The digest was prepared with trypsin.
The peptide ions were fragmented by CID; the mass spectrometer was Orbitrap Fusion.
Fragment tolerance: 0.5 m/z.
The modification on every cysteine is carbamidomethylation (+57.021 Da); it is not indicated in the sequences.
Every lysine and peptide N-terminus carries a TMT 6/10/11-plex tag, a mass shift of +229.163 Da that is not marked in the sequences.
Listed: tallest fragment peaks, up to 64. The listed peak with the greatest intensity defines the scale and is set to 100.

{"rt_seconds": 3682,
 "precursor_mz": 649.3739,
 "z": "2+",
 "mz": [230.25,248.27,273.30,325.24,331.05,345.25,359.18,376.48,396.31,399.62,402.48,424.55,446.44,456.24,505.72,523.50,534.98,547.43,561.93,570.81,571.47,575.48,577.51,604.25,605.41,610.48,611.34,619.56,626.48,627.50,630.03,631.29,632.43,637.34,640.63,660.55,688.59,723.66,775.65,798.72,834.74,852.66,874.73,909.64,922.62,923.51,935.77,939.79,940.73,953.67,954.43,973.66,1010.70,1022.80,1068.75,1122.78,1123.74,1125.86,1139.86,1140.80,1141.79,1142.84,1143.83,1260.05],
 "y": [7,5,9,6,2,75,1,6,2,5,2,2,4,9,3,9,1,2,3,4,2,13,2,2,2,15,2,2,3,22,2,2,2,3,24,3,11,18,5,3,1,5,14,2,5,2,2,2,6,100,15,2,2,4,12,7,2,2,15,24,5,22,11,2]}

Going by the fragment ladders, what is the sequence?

Taking the precursor at m/z 649.3739 with its charge of 2+, we get a neutral mass of 1296.733 Da.

Beginning at water plus a proton (19.018), read the y ions from the C-terminus:
y1 376.48: +357.46 = K(+229.16)
y2 523.50: +147.02 = F
y4 723.66: +200.16 = a gap, perhaps A + E, or L/I + S, or T + V
y5 852.66: +129.00 = E
y6 953.67: +101.01 = T
From the end of the y ladder to the whole peptide (MH+): 344.07 = D with the terminal +229.16

Beginning at a proton (1.007), read the b ions from the N-terminus:
b1 345.25: +344.24 = D with the terminal +229.16
b2 446.44: +101.19 = T
b3 575.48: +129.04 = E
b5 775.65: +200.17 = a gap, perhaps A + E, or L/I + S, or T + V
b6 922.62: +146.97 = F
From: last b ion; to: whole peptide (MH+ - H2O); difference: 357.11 = K(+229.16)

Sequence with mass gaps: DTE[gap 200.17]FK.

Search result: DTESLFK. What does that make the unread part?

SL accounts for the 200.17 gap (calc. 200.116).
The whole peptide comes to 1296.733 Da, against 1296.733 measured.

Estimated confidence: 85%
What each peak is: 376.48 is y1, 523.50 is y2, 723.66 is y4, 852.66 is y5, 953.67 is y6, 345.25 is b1, 446.44 is b2, 575.48 is b3, 775.65 is b5, 922.62 is b6, 619.56 is y3-NH3, 935.77 is y6-H2O, 547.43 is a3, 640.63 is p-H2O++, 923.51 is b6 isotope